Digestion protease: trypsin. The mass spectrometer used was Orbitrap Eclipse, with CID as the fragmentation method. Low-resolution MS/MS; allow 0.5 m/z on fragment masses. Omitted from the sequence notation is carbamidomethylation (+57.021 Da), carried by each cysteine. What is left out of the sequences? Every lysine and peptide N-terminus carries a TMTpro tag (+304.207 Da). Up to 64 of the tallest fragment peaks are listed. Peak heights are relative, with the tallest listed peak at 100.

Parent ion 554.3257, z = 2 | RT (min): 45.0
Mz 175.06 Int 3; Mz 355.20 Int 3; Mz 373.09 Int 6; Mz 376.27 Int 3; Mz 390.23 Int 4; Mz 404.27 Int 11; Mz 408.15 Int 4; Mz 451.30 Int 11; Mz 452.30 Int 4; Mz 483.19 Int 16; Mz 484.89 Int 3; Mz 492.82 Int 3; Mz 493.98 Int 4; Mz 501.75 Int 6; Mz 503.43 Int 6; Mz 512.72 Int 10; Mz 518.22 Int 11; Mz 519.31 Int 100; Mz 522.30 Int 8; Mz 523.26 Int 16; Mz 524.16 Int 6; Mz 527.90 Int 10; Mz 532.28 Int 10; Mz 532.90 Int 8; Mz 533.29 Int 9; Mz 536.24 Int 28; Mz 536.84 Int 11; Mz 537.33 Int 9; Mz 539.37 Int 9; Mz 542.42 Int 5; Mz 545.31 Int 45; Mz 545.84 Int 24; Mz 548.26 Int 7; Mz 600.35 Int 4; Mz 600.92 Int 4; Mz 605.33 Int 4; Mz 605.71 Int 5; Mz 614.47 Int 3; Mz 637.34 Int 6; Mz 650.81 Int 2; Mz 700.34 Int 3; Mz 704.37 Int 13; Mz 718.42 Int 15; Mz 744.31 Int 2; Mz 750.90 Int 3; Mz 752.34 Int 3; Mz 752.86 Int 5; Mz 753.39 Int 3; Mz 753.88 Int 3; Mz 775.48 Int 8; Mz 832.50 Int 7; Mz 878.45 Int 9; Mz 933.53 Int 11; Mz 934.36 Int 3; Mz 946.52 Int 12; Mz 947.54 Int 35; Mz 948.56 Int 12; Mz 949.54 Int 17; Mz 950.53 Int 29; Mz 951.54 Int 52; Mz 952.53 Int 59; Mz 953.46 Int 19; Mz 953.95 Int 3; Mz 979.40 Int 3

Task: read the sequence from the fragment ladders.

Neutral precursor mass: 1106.637 Da, from m/z 554.3257 at charge 2+.

y series, C-terminal end first, starting from the mass of water plus a proton (19.018):
y1 175.06: +156.04 = R
y? 390.23: +215.17 = a gap, perhaps N + T, or Q + S
y? 503.43: +113.20 = L/I
y? 704.37: +200.94 = a gap, perhaps N + S
Final y -> MH+: 403.27 = V with the terminal +304.21

b ions read from the N-terminal end; the starting point is a proton (1.007):
b1 404.27: +403.26 = V with the terminal +304.21
b2 518.22: +113.95 = N
b3 605.33: +87.11 = S
b4 718.42: +113.09 = L/I
b5 775.48: +57.06 = G
b6 832.50: +57.02 = G
b7 933.53: +101.03 = T
Remaining mass between the last b ion and MH+ - H2O: 156.10 = R

Peptide matched to the spectrum: VNSLGGTR, computed mass 1106.637 Da. Caveat: nothing in these steps tells L from I.

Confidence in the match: 99%
Assigned peaks:
y1 175.06
y4-NH3 373.09
a1 376.27
y4 390.23
b1 404.27
y5 503.43
b2 518.22
prec-H2O 2+ 545.31
b3 605.33
b4-H2O 700.34
y7 704.37
b4 718.42
b5 775.48
b6 832.50
b7 933.53
b7 isotope 934.36